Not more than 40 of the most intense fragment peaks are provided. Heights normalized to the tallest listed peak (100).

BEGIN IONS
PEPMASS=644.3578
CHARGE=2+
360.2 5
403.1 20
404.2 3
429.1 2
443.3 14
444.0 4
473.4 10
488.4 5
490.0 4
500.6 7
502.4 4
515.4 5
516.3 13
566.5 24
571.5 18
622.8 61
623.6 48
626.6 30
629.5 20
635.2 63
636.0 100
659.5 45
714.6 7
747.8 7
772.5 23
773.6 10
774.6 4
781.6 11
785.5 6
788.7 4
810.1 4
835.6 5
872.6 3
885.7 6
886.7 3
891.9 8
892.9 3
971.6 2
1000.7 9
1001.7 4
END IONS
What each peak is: 473.4 = y4, 659.5 = y6 +GE, 772.5 = y7 +L, 885.7 = y8 +L, 443.3 = y8 2+, 1000.7 = y9 +D, 566.5 = y10 2+ +M, 403.1 = b3 +[+43.0058]-LMD, 516.3 = b4 +L, 629.5 = b5 +L, 872.6 = b8 +GEG, 488.4 = a4, 635.2 = parent-H2O 2+, 404.2 = b3 iso1, 773.6 = y7 iso1, 886.7 = y8 iso1, 1001.7 = y9 iso1
Top candidate: [+43.0058]-LMDLLGEGLKR (confidence 90%)
Modified residues: carbamylation on the N-terminus; Chemical formula: C55H98N16O17S; Monoisotopic mass: 1286.7017 Da; Explained intensity: 44%; Bond coverage: 7 of 10; Taxon: Homo sapiens; Residues whose order the peaks leave open: G6-E7, L9-R11

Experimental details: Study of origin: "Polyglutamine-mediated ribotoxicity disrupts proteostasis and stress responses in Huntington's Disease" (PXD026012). Species in the dataset: Homo sapiens and Mus musculus. Sample conditions: method: CID, ion trap MS/MS peak list (MaxQuant). Peptides were produced with trypsin as the protease. Expect fragment mass errors of up to 0.5 m/z.